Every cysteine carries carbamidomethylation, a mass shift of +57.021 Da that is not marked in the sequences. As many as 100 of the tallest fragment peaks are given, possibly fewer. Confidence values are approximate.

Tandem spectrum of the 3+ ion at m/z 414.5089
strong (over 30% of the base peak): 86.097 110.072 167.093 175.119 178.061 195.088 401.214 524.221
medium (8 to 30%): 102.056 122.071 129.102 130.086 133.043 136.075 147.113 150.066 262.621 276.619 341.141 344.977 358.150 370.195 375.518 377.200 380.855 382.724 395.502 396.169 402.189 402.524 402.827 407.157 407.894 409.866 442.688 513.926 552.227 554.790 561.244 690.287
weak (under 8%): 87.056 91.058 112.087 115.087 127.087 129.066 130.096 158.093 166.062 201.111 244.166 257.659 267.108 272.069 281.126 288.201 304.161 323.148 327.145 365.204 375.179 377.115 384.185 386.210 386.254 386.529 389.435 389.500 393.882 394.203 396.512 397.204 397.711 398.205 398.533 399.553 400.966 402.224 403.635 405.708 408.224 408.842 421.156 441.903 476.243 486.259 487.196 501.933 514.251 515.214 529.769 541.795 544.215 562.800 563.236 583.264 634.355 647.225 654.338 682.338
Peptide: GHYGHECPER - 99%
PTMs: only the fixed ones
Molecular formula: C51H72N18O17S
Calculated mass: 1240.5044 Da
Share of listed intensity explained: 52%
Backbone bonds with an ion: 8 of 9
Species: Homo sapiens
Residues whose order the peaks leave open: G4-H5
Assignments: 175.119 (y1 +R), 304.161 (y2 +E), 401.214 (y3 +P), 201.111 (y3^2), 561.244 (y4 +C), 281.126 (y4^2), 690.287 (y5 +E), 442.688 (y7^2 +GH), 524.221 (y8^2 +Y), 395.502 (y9^3 +H), 195.088 (b2 +GH), 358.150 (b3 +Y), 552.227 (b5 +GH), 276.619 (b5^2), 341.141 (b6^2 +E), 421.156 (b7^2 +C), 158.093 (y1-NH3), 384.185 (y3-NH3), 544.215 (y4-NH3), 515.214 (y8-H2O^2), 167.093 (a2), 267.108 (int(HE)), 487.196 (int(YGHE)), 102.056 (imm. E), 110.072 (imm. H), 112.087 (imm. R-NH3), 133.043 (imm. C(cam)), 136.075 (imm. Y)

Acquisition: The sample was taken from Homo sapiens. Experimental condition: strain: U2OS; treatment: untreated; time: 0 h; extract: His10-SUMO-2 conjugate purification (denaturing). Cleavage enzyme: trypsin. Tandem mass spectra were obtained by HCD.